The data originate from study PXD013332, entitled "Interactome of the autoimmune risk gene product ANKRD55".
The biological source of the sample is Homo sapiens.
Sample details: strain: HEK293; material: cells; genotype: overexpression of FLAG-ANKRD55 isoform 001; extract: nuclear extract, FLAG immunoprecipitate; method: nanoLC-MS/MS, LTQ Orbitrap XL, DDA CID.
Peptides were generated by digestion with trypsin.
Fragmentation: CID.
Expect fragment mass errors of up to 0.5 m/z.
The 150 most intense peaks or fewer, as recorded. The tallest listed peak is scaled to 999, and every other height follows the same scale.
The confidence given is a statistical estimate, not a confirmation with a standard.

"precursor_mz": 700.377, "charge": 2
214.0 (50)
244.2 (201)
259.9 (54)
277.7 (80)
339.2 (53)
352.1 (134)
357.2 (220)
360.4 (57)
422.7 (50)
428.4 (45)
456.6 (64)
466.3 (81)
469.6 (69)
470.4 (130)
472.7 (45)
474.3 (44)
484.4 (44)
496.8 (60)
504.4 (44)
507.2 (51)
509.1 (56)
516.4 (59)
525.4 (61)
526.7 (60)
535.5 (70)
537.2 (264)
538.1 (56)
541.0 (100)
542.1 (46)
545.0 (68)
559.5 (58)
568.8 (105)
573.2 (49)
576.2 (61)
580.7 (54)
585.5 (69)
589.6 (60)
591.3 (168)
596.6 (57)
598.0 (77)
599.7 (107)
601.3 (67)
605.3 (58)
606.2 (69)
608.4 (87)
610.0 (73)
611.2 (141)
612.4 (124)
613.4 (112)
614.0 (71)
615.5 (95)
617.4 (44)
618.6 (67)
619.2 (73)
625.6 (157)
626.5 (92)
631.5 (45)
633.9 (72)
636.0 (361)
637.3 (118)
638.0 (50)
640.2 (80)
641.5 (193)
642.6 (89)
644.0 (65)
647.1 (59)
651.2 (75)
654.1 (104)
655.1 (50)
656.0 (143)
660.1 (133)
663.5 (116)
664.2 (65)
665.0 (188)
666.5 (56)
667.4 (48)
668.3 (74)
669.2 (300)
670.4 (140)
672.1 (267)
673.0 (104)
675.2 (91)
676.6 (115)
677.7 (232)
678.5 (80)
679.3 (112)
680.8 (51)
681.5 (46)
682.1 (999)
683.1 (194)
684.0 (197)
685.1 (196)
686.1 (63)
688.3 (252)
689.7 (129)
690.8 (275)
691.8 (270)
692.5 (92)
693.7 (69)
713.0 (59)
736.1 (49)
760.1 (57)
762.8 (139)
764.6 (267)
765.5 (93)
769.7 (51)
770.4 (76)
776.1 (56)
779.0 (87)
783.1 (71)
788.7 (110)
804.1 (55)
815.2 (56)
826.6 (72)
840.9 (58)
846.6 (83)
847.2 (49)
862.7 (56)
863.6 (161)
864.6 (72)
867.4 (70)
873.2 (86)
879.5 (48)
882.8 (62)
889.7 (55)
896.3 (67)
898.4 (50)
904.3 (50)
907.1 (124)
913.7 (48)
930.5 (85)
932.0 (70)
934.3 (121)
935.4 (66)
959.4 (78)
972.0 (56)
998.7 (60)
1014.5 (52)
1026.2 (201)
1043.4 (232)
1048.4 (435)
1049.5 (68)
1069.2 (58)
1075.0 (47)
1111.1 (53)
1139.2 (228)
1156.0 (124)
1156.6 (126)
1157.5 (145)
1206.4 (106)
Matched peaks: 244.2 y2; 357.2 y3; 470.4 y4; 617.4 y5; 764.6 y6; 863.6 y7; 1048.4 y9; 352.1 b2; 466.3 b3; 537.2 b4; 636.0 b5; 930.5 b7; 1043.4 b8; 1156.6 b9; 619.2 b5-NH3; 538.1 b4 iso1; 765.5 y6 iso1; 864.6 y7 iso1; 1049.5 y9 iso1
Call: (cam)-FM(ox)NAVFFLLPK
Match probability: 90%
Chemical formula: C69H102N14O15S
Calculated mass: 1398.7370 Da
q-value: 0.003
From protein: DNA-dependent protein kinase catalytic subunit (PRKDC, P78527)
Species: Homo sapiens
Residues whose order the peaks leave open: F1-M2, P10-K11